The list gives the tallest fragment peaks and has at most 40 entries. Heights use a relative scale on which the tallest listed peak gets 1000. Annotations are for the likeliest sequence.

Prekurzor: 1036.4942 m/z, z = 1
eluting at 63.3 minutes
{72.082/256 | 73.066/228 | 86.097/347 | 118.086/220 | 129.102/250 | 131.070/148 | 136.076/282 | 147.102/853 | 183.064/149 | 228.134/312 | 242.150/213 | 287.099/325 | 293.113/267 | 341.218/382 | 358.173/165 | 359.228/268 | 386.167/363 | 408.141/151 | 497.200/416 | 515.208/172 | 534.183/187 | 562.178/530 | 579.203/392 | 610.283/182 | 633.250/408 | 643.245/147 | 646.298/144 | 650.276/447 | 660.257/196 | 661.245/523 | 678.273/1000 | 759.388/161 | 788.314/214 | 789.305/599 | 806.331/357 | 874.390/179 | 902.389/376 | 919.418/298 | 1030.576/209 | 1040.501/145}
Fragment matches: 118.086 y1 +V; 359.228 y3 +QL; 293.113 b2 +YE; 408.141 b3 +D; 579.203 b5 +GN; 678.273 b6 +V; 806.331 b7 +Q; 919.418 b8 +L; 341.218 y3-H2O; 562.178 b5-NH3; 660.257 b6-H2O; 661.245 b6-NH3; 788.314 b7-H2O; 789.305 b7-NH3; 902.389 b8-NH3; 650.276 a6; 228.134 internal-VQ; 242.150 internal-QL; 287.099 internal-DGN; 386.167 internal-DGNV; 72.082 V immonium; 86.097 L/I immonium; 136.076 Y immonium
Best hit: YEDGNVQLV - 99%
Formula: C45H69N11O17; Calculated monoisotopic mass: 1035.4873 Da; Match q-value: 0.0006

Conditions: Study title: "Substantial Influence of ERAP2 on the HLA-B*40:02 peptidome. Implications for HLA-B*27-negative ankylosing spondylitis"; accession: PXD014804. The sample is from Homo sapiens. Take into account that no protease digestion was applied to these peptides. The fragmentation method was HCD, and the measurements were made on Q Exactive.